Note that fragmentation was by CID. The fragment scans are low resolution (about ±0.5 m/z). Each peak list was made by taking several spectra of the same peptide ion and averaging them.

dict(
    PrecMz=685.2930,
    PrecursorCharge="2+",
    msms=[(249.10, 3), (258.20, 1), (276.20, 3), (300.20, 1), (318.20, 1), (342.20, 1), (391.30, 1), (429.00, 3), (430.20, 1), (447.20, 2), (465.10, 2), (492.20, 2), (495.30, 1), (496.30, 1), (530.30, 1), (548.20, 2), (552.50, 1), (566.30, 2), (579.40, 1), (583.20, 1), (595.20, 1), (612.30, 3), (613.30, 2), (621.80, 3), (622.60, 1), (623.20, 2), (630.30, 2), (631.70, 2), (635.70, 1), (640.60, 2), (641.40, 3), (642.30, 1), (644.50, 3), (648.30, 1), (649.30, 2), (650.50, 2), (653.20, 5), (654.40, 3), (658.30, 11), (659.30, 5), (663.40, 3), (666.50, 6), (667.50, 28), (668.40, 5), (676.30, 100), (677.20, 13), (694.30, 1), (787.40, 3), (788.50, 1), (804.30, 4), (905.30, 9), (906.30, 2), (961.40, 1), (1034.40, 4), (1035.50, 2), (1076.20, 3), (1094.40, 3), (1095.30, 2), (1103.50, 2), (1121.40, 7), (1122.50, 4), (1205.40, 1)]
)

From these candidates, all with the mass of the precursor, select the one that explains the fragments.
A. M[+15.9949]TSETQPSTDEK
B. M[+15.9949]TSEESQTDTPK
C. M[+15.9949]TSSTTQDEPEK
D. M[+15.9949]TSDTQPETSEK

Choice A (M[+15.9949]TSETQPSTDEK). Matched b and y ions stand at 14 for A, 5 for B, 5 for C and 7 for D.

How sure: very high
Peak labels:
- b2+, 249.10
- y2+, 276.20
- b4-H2O+, 447.20
- y4+, 492.20
- b5-H2O+, 548.20
- b5+, 566.30
- y6-H2O+, 658.30
- y7-NH3+, 787.40
- y7-NH3+ iso1, 788.50
- y7+, 804.30
- y8+, 905.30
- y8+ iso1, 906.30
- y9+, 1034.40
- y9+ iso1, 1035.50
- b10+, 1094.40
- b10+ iso1, 1095.30
- y10-H2O+, 1103.50
- y10+, 1121.40
- y10+ iso1, 1122.50